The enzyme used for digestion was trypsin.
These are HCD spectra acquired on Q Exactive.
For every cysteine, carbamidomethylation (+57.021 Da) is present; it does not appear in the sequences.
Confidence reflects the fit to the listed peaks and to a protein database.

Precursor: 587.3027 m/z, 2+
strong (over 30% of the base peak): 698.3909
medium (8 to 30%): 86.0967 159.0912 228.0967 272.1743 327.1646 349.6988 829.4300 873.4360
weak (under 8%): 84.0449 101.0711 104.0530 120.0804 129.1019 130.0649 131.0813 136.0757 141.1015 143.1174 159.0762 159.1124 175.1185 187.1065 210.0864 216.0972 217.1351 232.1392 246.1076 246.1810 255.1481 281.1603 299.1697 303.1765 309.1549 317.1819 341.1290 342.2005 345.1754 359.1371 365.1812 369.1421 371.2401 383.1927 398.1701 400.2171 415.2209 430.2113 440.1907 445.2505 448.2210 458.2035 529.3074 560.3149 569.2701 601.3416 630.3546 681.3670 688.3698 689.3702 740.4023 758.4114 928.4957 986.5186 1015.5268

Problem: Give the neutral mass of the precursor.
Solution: Applying (m/z − 1.00728) × 2 yields 1172.591 Da.

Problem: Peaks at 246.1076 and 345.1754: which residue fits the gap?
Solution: The difference is 99.0678, which corresponds to valine (V), residue mass 99.0684.

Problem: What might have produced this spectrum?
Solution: GTSVMPGVNVGR
Estimated probability: 0.99
Other contenders: n/a

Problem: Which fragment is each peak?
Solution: imm M at 104.05; a2 at 131.08; b2 at 159.08; int. SV-CO at 159.11; y1 at 175.12; int. SV at 187.11; b3-H2O at 228.10; y2 at 232.14; b3 at 246.11; a4 at 317.18; b4-H2O at 327.16; b4 at 345.18; y7^2+ at 349.70; y8^2+ at 415.22; y4 at 445.25; b5-H2O at 458.20; y6 at 601.34; y7-NH3 at 681.37; y7 at 698.39; y8 at 829.43; y9 at 928.50; y10 at 1015.53

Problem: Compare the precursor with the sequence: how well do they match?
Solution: Calculated m/z: 587.3059; error: -5.4 ppm.

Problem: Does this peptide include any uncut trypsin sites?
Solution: Count: 0.